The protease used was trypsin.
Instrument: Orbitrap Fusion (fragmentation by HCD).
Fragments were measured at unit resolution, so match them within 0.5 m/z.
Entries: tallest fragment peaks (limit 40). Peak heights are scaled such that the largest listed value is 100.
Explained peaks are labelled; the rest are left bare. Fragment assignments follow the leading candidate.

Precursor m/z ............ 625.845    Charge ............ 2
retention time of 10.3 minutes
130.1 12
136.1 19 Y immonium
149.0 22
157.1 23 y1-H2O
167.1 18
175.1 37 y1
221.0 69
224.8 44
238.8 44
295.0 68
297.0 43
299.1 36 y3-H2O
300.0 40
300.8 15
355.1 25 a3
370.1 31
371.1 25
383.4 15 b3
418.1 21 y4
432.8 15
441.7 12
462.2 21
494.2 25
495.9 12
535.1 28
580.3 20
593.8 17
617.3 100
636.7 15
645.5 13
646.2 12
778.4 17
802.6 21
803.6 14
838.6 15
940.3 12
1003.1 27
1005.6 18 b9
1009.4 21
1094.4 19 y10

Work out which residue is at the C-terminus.
R = arginine.

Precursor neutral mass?
1249.675 Da. Working: subtract the proton mass 1.00728 from the m/z, then multiply by 2.

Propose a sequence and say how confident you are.
RILYASETAAR
Match probability: 0.99

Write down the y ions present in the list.
y1, y4 and y10.

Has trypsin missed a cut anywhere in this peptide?
The number of missed sites is 1: after R1.